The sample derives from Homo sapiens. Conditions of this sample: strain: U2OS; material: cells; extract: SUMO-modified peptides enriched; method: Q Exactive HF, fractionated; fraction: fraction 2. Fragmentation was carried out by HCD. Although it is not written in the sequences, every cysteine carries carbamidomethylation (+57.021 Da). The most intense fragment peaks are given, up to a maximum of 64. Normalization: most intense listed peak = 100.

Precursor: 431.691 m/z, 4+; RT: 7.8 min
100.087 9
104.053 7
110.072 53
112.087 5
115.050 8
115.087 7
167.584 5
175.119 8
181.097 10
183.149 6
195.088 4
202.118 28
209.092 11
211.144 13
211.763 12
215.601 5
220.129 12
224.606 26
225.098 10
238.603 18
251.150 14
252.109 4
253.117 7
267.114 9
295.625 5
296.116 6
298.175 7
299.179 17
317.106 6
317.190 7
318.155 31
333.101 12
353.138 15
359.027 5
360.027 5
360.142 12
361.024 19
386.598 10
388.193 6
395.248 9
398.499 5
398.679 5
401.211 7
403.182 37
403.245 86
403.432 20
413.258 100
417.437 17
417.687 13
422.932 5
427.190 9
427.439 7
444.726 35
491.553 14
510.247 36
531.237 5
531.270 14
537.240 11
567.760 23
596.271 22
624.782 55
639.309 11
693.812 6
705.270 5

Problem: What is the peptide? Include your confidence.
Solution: GGHSHGGDMSNRPVCR
Match probability: 99%

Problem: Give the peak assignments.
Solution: y1 at 175.119 | y4 at 531.270 | y6^2 at 401.211 | y7^2 at 444.726 | y8^2 at 510.247 | y9^2 at 567.760 | y10^2 at 596.271 | y11^2 at 624.782 | y13^3 at 491.553 | y14^3 at 537.240 | y14^4 at 403.182 | y15^4 at 417.437 | b2 at 115.050 | b3 at 252.109 | b5^2 at 238.603 | b6^2 at 267.114 | b7^2 at 295.625 | b8 at 705.270 | b8^2 at 353.138 | b12^3 at 398.499 | p-18^4 at 427.190 | p-17^4 at 427.439 | immonium M at 104.053 | immonium H at 110.072 | immonium R-17 at 112.087 | y14^4+i at 403.432 | y15^4+i at 417.687